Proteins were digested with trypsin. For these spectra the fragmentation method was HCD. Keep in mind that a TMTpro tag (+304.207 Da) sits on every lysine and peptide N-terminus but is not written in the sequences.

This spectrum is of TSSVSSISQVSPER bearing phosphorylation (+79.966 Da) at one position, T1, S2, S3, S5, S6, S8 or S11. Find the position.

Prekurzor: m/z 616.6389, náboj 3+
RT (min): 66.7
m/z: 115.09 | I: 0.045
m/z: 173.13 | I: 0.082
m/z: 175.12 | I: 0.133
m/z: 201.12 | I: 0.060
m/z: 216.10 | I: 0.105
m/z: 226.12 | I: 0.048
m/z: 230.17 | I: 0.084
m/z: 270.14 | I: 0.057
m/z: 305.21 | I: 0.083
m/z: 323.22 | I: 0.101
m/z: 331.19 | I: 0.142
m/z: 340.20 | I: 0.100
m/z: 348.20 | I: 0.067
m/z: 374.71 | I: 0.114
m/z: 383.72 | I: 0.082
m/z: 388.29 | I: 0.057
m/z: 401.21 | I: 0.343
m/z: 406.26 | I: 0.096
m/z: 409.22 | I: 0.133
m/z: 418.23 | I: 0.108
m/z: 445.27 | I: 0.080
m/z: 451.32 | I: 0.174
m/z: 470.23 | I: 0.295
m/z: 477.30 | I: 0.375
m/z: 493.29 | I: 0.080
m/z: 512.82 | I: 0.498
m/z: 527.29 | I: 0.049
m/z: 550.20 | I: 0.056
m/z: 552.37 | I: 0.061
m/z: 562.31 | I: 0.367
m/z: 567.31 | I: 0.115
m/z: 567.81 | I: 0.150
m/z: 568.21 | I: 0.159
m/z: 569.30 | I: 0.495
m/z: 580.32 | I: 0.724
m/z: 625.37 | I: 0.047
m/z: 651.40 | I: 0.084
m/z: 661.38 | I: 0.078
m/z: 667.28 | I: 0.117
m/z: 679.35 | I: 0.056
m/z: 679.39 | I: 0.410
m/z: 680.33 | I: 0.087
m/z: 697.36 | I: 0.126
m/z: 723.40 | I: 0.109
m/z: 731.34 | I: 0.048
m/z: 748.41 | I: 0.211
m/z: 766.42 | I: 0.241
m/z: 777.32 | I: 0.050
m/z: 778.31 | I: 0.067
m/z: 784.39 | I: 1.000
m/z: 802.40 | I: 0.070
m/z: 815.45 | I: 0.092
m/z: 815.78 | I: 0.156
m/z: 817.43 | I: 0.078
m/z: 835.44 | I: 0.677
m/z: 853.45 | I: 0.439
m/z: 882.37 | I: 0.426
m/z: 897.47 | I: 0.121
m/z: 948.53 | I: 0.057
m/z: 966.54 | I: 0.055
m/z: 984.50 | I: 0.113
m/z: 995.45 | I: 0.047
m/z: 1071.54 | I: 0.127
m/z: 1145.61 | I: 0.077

S11 accounts for y4 at 568.21 and y5 at 667.28, which S8 cannot do. S11, not S6, is consistent with y4 at 568.21, b6 at 853.45 and y7 at 882.37. b5 at 766.42, b6 at 853.45 and y7 at 882.37: consistent with S11, not with S5. The site is S11, that is, TSSVSSISQVS(+79.97)PER.

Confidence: 98%
Fragment ions: 784.39 y7-98, 580.32 b3, 835.44 b6-18, 569.30 y5-98, 853.45 b6, 882.37 y7, 679.39 b4, 562.31 b3-18, 401.21 y3, 470.23 y4-98, 766.42 b5, 748.41 b5-18, 568.21 y4, 175.12 y1, 1071.54 y10-98, 697.36 y6-98, 897.47 y8-98, 667.28 y5, 984.50 y9-98, 216.10 int SQ, 406.26 b1, 651.40 a4, 305.21 tag ion, 173.13 int SI-28, 493.29 b2, 661.38 b4-18, 778.31 y6-17, 201.12 int SI, 948.53 b7-18, 550.20 y4-18, 966.54 b7, 777.32 y6-18, 995.45 y8